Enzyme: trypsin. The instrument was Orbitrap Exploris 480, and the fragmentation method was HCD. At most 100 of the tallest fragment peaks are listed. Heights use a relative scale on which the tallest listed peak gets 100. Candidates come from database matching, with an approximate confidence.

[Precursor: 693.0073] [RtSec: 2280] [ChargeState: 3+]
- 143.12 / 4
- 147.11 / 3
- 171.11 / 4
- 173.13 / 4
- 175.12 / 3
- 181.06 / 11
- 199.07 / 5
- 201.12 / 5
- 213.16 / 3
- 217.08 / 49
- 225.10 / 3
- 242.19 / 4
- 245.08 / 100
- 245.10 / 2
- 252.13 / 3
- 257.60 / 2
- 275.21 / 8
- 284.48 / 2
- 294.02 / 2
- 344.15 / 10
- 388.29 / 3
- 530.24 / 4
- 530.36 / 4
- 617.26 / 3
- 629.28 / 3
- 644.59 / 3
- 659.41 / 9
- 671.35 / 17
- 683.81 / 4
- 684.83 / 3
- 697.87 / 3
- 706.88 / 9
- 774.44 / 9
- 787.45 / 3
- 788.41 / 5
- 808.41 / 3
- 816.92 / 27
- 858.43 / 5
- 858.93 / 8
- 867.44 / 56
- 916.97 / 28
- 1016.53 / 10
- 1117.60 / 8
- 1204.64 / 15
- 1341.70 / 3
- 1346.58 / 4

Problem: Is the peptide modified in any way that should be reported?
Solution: No, none.

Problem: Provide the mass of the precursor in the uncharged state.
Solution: Subtract 1.00728 from the m/z and multiply the result by 3: 2076.000 Da.

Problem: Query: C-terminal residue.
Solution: K (lysine).

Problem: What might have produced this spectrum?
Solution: DEVTGYAHSTEIDEAALKK, probability 99%

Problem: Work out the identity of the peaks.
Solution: [(245.08, "b2+"), (867.44, "y16++"), (217.08, "a2+"), (916.97, "y17++"), (816.92, "y15++"), (671.35, "y12++"), (1204.64, "y11+"), (344.15, "b3+"), (774.44, "y7+"), (659.41, "y6+"), (706.88, "y13++"), (275.21, "y2+"), (858.93, "y16-NH3++"), (1117.60, "y10+"), (788.41, "y14++"), (201.12, "internal-VT"), (858.43, "y16-H2O++"), (242.19, "internal-LK"), (173.13, "internal-VT-CO"), (530.36, "y5+"), (225.10, "internal-HS"), (147.11, "y1+"), (1341.70, "y12+"), (808.41, "y15-NH3++"), (697.87, "y13-H2O++"), (388.29, "y3+")]